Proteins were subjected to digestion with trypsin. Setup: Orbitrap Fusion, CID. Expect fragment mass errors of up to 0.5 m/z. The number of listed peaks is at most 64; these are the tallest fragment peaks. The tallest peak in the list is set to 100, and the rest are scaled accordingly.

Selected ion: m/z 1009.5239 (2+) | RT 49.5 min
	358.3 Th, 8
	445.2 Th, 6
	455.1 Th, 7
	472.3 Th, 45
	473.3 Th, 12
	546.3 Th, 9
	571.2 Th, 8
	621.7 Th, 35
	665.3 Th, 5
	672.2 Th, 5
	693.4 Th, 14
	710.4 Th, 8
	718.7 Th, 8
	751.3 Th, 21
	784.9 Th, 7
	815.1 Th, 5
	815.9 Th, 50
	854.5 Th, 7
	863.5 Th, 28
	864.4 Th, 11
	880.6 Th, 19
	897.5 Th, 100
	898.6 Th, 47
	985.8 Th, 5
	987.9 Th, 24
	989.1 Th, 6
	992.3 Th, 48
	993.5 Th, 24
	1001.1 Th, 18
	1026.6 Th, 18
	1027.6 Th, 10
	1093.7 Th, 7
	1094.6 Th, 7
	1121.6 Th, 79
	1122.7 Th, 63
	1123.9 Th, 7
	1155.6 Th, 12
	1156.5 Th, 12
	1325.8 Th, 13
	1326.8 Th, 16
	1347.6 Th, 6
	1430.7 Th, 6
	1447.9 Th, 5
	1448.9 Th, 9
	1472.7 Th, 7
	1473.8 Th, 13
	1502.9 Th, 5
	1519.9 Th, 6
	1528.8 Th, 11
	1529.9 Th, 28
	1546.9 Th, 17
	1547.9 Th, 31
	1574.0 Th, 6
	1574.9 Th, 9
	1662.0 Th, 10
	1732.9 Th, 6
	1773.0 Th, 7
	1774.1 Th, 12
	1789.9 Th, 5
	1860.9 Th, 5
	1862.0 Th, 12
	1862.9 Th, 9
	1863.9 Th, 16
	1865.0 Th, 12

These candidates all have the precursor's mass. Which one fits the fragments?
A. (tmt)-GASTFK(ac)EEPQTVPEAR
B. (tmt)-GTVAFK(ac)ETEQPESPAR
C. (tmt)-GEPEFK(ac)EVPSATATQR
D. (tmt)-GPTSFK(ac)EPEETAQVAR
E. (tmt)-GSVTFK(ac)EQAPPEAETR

A. For the b and y ions, the match counts are 19 for A, 3 for B, 0 for C, 2 for D and 1 for E.

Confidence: 0.99
Ions assigned:
y(4)	472.3
y(8)	897.5
y(9)	1026.6
y(10)	1155.6
y(11)	1325.8
y(12)	1472.7
y(13)	1574.0
b(3)	445.2
b(4)	546.3
b(5)	693.4
b(6)	863.5
b(8)	1121.6
b(11)	1447.9
b(12)	1546.9
b(14)	1773.0
b(11)-NH3	1430.7
b(12)-H2O	1528.8
b(12)-NH3	1529.9
a(8)	1093.7
y(4)+i	473.3
b(6)+i	864.4
y(8)+i	898.6
y(9)+i	1027.6
b(8)+i	1122.7